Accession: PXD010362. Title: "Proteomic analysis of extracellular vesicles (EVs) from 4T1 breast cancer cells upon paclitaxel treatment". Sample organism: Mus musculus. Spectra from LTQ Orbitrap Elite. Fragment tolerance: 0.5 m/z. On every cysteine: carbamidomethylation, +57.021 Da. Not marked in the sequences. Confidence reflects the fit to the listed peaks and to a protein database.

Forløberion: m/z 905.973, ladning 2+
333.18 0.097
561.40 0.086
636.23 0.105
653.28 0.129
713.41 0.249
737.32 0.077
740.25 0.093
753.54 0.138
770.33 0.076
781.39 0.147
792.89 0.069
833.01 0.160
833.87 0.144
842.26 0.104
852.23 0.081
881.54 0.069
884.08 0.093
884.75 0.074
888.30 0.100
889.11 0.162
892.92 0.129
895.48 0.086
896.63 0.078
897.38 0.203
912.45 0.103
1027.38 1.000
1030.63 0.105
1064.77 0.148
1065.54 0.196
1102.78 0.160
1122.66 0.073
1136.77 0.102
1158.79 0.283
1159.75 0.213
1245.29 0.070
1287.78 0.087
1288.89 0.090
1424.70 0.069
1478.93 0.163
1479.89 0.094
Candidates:
  CLIHEGAMPIKVEWK (99%)
PTMs: only the fixed ones
Elemental formula: C82H131N21O21S2
Calculated monoisotopic mass: 1809.9270 Da
Bond coverage: 9 of 14
From protein: Basement membrane-specific heparan sulfate proteoglycan core protein (Hspg2, Q05793)
Residues: 2365-2379
Species: Mus musculus
Measured neutral mass: 1809.931 Da
Residues the ladder does not order: C1-I3, G6-A7, P9-I10, V12-E13
Peaks accounted for:
333.18 0.097 y2
561.40 0.086 y4
636.23 0.105 ?
653.28 0.129 b5
713.41 0.249 ?
737.32 0.077 ?
740.25 0.093 ?
753.54 0.138 ?
770.33 0.076 ?
781.39 0.147 b7
792.89 0.069 ?
833.01 0.160 b14++
833.87 0.144 ?
842.26 0.104 ?
852.23 0.081 ?
881.54 0.069 y7-H2O
884.08 0.093 ?
884.75 0.074 ?
888.30 0.100 ?
889.11 0.162 ?
892.92 0.129 ?
895.48 0.086 ?
896.63 0.078 ?
897.38 0.203 ?
912.45 0.103 b8
1027.38 1.000 ?
1030.63 0.105 y8
1064.77 0.148 ?
1065.54 0.196 ?
1102.78 0.160 ?
1122.66 0.073 b10
1136.77 0.102 ?
1158.79 0.283 y10
1159.75 0.213 y10 M+1
1245.29 0.070 ?
1287.78 0.087 y11
1288.89 0.090 ?
1424.70 0.069 y12
1478.93 0.163 b13
1479.89 0.094 b13 M+1